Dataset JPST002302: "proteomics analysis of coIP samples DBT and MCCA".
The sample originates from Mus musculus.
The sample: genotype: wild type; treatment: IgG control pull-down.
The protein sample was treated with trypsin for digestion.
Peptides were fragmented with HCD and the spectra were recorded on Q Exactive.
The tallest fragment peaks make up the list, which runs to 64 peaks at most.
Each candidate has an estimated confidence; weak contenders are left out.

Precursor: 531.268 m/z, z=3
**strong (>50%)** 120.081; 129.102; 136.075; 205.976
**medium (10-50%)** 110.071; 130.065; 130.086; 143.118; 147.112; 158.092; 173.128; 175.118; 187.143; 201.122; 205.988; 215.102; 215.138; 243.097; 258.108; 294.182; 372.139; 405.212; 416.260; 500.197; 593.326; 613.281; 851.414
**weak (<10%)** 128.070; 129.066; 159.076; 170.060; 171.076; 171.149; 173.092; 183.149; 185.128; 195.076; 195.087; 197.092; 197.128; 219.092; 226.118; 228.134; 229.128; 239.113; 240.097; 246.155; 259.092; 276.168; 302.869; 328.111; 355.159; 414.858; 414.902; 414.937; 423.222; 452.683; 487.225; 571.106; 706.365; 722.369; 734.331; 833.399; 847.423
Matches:
1. (+26)-SEEQLKEEGIEFK - 0.90
Mods: an acetaldehyde adduct on the N-terminus
Calculated mass: 1590.7777 Da
Intensity explained: 43%
Bond coverage: 10 of 12
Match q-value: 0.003
Protein match: Dihydrolipoyl dehydrogenase, mitochondrial (Dld, O08749)
Position in protein: 405-417
Observed mass: 1590.782 Da
Fragment ions: 120.08 (immonium F), 129.10 (y1-H2O), 130.09 (y1-NH3), 147.11 (y1), 215.10 (a2), 243.10 (b2), 276.17 (y2-H2O), 294.18 (y2), 372.14 (b3), 405.21 (y3-H2O), 423.22 (y3), 500.20 (b4), 593.33 (y5), 613.28 (b5), 722.37 (y6), 833.40 (y7-H2O), 851.41 (y7)